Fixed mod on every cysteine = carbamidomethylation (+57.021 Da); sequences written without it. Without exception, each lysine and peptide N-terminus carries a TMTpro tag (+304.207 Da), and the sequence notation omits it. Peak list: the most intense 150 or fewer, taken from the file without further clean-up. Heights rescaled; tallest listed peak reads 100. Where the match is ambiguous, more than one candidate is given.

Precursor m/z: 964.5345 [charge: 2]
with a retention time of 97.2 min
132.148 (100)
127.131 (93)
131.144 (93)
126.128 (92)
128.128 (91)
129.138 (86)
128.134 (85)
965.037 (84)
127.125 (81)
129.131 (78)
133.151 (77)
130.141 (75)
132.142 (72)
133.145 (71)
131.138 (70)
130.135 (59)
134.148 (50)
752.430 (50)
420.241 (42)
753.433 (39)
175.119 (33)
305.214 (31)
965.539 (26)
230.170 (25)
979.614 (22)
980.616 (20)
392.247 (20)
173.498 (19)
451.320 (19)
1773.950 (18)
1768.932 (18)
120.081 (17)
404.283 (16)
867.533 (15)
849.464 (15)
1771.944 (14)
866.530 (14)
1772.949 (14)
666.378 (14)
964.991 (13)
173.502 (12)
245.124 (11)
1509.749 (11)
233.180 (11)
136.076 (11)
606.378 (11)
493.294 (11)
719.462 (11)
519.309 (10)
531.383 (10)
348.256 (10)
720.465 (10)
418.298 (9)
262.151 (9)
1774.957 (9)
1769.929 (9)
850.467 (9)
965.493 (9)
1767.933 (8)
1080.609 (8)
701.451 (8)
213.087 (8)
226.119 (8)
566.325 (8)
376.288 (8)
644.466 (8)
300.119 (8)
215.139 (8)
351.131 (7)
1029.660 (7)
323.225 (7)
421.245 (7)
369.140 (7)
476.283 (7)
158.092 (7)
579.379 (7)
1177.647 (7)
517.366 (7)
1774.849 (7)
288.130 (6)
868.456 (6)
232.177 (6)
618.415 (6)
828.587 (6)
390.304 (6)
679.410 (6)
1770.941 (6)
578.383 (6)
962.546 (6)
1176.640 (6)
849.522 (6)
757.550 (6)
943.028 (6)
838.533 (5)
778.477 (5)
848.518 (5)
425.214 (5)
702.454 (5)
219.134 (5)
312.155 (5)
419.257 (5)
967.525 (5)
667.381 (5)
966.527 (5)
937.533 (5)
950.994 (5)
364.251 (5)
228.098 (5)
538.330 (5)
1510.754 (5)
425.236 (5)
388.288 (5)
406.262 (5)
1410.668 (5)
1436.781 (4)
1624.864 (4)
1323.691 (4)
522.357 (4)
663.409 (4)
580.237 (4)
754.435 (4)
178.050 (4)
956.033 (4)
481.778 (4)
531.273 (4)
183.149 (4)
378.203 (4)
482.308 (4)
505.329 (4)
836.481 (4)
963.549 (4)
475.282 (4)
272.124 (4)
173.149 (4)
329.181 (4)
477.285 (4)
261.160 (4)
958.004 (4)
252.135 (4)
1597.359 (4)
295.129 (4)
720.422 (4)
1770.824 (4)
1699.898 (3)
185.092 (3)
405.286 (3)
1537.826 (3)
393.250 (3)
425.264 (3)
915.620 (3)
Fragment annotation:
175.119 y1
262.151 y2
476.283 y4
752.430 y6
966.527 y8
392.247 b1
493.294 b2
606.378 b3
720.422 b4
849.464 b5
962.546 b6
1176.640 b8
158.092 y1-NH3
245.124 y2-NH3
475.282 b2-H2O
364.251 a1
578.383 a3
329.181 internal-TLN
378.203 internal-YIT
136.076 immonium Y
305.214 intact tag
126.128 reporter ion
127.125 reporter ion
127.131 reporter ion
128.128 reporter ion
128.134 reporter ion
129.131 reporter ion
129.138 reporter ion
130.135 reporter ion
130.141 reporter ion
131.138 reporter ion
131.144 reporter ion
132.142 reporter ion
132.148 reporter ion
133.145 reporter ion
133.151 reporter ion
134.148 reporter ion
393.250 b1+i
477.285 y4+i
753.433 y6+i
754.435 y6+2i
850.467 b5+i
963.549 b6+i
967.525 y8+i
1177.647 b8+i
Proposed peptides:
#1 STLNELVDYITISR	0.99
Mods: only the fixed ones | Molecular formula: C79[13C]7H143N19[15N]2O28 | Calculated mass: 1927.0587 Da | Mass error: -2.2 ppm | Share of listed intensity explained: 63% | Bond coverage: 10 of 13 | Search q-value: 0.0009 | Protein: Serine/threonine-protein phosphatase 2A 56 kDa regulatory subunit (Ppp2r5e, A0ABK0LBC2) | Species: Rattus norvegicus

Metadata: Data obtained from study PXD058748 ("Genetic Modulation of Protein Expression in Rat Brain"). Sample species: Rattus norvegicus. Sample details: material: whole brain. The protein sample was treated with trypsin for digestion. The mass spectrometer used was Orbitrap Fusion, with HCD as the fragmentation method.